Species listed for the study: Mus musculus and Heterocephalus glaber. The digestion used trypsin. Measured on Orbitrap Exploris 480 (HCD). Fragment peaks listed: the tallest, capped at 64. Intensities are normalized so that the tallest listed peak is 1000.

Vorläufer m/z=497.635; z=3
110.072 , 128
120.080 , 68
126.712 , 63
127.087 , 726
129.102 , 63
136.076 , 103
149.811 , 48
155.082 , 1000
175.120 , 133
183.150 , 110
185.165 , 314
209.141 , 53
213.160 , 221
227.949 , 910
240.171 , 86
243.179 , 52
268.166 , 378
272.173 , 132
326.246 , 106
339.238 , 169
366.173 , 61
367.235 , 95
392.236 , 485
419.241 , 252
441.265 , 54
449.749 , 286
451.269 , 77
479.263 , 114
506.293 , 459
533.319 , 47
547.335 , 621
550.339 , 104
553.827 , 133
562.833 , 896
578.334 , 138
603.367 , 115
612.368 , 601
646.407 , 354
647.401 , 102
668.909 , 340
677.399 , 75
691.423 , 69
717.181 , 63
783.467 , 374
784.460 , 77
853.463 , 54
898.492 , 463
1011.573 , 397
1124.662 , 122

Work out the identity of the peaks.
155.082 b2+, 562.833 y9++, 127.087 a2+, 547.335 y4+, 612.368 y10++, 392.236 y6++, 898.492 y7+, 506.293 y8++, 1011.573 y8+, 268.166 b3+, 783.467 y6+, 646.407 y5+, 668.909 y11++, 185.165 int LV-CO, 449.749 y7++, 419.241 y3+, 213.160 int LV, 339.238 a4+, 175.120 y1+, 553.827 y9-H2O++, 272.173 y2+, 110.072 H immonium, 1124.662 y9+, 603.367 y10-H2O++, 479.263 int ILDH, 326.246 int LVI, 367.235 b4+, 240.171 a3+, 120.080 F immonium

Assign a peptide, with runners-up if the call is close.
GPLVILDHVKFPR
Assignment confidence: 0.99
Not ruled out: none close

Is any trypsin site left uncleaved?
1, after K10.

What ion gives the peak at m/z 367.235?
That's b4+ at m/z 367.235, in other words the first 4 residues (GPLV), charge 1+.

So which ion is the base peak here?
m/z 155.082 is assigned as b2+, that is, the first 2 residues (GP), charge 1+.